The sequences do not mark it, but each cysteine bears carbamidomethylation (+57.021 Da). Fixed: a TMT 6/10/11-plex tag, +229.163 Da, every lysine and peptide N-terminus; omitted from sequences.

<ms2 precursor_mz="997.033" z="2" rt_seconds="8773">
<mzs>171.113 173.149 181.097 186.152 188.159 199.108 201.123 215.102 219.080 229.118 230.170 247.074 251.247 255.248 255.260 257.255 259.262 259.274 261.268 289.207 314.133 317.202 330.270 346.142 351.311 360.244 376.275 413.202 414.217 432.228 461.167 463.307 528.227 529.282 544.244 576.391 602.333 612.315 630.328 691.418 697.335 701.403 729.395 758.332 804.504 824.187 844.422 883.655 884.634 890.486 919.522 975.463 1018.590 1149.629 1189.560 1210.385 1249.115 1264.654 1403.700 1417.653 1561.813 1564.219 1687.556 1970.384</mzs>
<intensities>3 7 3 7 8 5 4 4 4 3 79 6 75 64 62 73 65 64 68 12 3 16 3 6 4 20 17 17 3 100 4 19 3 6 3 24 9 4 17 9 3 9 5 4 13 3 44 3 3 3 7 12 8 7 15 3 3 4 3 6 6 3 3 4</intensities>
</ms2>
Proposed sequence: SDPTVN[+0.9840]MVDIDLSK 99%
Modifications: deamidation on N6 | Formula: C80[13C]8H147N17[15N]2O30S | Theoretical neutral mass: 1992.0491 Da | Bond coverage: 13 of 13 | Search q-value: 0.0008 | Precursor neutral mass: 1992.051 Da | Order taken from the database: none
Labelled peaks:
230.170: cleaved tag
289.207: a1
314.133: internal DPT
317.202: b1
346.142: internal VN[+0.9840]M
376.275: y1
413.202: internal DPTV
414.217: b2-H2O
432.228: b2
461.167: internal N[+0.9840]MVD
463.307: y2
529.282: b3
544.244: internal PTVN[+0.9840]M
576.391: y3
602.333: a4
612.315: b4-H2O
630.328: b4
691.418: y4
701.403: a5
729.395: b5
804.504: y5
844.422: b6
919.522: y6
975.463: b7
1018.590: y7
1149.629: y8
1189.560: b9
1264.654: y9
1417.653: b11
1561.813: y12

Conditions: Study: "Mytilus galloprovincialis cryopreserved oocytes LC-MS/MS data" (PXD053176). Material from Mytilus galloprovincialis was analysed. The sample: material: oocytes; multiplexed conditions: seawater control, DMSO 1.5 M, ethylene glycol 1.5 M, each cryoprotectant with flash freezing or monitored slow freezing; fraction: 3. The digesting enzyme was trypsin. Data acquired on LTQ Orbitrap Elite.